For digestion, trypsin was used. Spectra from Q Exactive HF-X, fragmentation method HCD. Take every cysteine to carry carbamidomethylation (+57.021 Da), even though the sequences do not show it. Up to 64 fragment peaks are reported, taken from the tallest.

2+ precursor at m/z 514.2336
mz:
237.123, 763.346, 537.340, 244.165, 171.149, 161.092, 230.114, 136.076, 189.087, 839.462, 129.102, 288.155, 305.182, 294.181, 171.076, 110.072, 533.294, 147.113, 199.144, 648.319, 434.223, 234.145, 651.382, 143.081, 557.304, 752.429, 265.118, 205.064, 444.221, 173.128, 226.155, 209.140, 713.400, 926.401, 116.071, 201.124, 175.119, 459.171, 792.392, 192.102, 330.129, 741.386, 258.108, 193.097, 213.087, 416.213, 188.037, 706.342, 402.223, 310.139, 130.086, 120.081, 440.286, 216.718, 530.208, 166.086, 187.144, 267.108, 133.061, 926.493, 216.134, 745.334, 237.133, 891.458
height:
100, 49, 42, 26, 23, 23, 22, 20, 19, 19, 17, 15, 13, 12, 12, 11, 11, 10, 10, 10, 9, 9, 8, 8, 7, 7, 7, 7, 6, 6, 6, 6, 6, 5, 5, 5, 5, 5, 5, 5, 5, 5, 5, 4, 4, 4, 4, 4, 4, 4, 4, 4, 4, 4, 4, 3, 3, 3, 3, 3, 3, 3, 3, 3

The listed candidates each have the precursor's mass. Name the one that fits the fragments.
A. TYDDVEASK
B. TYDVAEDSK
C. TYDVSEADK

A
A count of matched b and y ions gives 9 for A, 6 for B and 5 for C.

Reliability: very high, 99%
Fragment ions:
147.113 y1
234.145 y2
305.182 y3
434.223 y4
533.294 y5
648.319 y6
763.346 y7
926.401 y8
265.118 b2
129.102 y1-18
130.086 y1-17
216.134 y2-18
288.155 y3-17
416.213 y4-18
745.334 y7-18
237.123 a2
330.129 internal DDV
459.171 internal DDVE
136.076 Imm-Y
Looks chimeric with: TSSTNPPVPK (2+, m/z 514.28): b2 189.087, y2 244.165, y4 440.286, y5 537.340, y6 651.382, y7 752.429, y8 839.462, y9 926.493